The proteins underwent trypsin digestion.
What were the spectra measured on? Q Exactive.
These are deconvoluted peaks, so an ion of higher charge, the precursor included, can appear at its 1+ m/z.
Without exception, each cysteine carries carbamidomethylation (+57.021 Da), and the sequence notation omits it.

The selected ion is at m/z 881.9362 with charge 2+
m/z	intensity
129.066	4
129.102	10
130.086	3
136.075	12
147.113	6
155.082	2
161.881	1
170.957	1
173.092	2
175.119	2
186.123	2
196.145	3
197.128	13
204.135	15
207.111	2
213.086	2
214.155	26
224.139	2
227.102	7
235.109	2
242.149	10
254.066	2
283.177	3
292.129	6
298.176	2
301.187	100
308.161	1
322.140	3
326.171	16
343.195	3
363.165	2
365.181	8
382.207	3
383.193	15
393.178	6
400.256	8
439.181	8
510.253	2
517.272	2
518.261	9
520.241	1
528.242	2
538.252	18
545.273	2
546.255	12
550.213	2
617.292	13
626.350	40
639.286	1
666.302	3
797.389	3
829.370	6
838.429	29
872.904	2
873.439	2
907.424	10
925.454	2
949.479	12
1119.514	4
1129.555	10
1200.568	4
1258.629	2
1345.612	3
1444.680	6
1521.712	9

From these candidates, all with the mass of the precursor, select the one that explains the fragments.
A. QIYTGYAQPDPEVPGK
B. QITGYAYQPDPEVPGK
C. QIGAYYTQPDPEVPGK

B, that is, QITGYAYQPDPEVPGK.

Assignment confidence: firm, 99%
Fragment assignments:
y1-H2O	129.102
y1-NH3	130.086
imm(Y)	136.075
y1	147.113
internal-PG	155.082
y2-H2O	186.123
internal-VP	197.128
y2	204.135
internal-YA-CO	207.111
internal-PD	213.086
a2	214.155
b2-H2O	224.139
internal-PE	227.102
internal-YA	235.109
b2	242.149
y3-H2O	283.177
internal-YQ	292.129
y3	301.187
internal-TGY	322.140
b3-NH3	326.171
b3	343.195
internal-AYQ	363.165
b4-H2O	382.207
b4-NH3	383.193
internal-TGYA	393.178
y4	400.256
internal-PDPE	439.181
internal-PDPEV	538.252
b5-H2O	545.273
b5-NH3	546.255
b6-NH3	617.292
y6	626.350
b7	797.389
y8	838.429
precursor-NH3^2+	873.439
b8-H2O	907.424
b8	925.454
y9-NH3	949.479
b10-H2O	1119.514
y10	1129.555
y11	1200.568
b12-H2O	1345.612
b13-H2O	1444.680
y14	1521.712